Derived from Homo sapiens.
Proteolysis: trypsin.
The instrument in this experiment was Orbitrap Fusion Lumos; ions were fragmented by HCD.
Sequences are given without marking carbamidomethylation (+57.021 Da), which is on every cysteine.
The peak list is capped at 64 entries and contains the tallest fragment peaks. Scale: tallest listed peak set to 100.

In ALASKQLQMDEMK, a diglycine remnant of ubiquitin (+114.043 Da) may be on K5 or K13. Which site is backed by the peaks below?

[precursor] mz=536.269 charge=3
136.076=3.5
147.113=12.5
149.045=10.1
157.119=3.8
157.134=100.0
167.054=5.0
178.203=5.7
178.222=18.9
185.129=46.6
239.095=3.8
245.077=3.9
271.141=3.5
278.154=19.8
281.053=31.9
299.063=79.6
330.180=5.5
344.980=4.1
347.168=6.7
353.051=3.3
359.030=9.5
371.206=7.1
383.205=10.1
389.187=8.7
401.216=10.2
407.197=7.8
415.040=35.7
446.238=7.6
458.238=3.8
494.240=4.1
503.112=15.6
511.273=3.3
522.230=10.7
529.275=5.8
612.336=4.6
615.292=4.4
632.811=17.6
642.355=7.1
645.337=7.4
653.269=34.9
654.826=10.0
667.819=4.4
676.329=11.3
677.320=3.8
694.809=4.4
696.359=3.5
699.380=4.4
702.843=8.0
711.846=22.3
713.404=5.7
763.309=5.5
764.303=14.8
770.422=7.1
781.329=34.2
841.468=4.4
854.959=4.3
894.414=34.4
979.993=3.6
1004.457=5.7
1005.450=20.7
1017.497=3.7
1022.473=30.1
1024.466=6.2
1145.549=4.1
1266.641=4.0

K5, not K13, is consistent with y5 at 653.269, y6 at 781.329 and y7 at 894.414. The modification is located at K5, i.e. ALASK(gg)QLQMDEMK.

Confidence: secure, 99%
Labelled peaks: [(157.134, "a2"), (185.129, "b2"), (653.269, "y5"), (894.414, "y7"), (781.329, "y6"), (1022.473, "y8"), (711.846, "y11^2+"), (1005.450, "y8-NH3"), (278.154, "y2"), (632.811, "y9^2+"), (764.303, "y6-NH3"), (147.113, "y1"), (676.329, "y10^2+"), (522.230, "y4"), (401.216, "int. ASK(gg)"), (383.205, "int. ASK(gg)-H2O"), (389.187, "y3-H2O"), (702.843, "y11-H2O^2+"), (407.197, "y3"), (371.206, "int. K(gg)Q"), (529.275, "int. ASK(gg)Q"), (713.404, "b6"), (1004.457, "y8-H2O"), (330.180, "int. SK(gg)"), (763.309, "y6-H2O"), (667.819, "y10-NH3^2+"), (245.077, "int. DE"), (458.238, "int. SK(gg)Q"), (696.359, "b6-NH3")]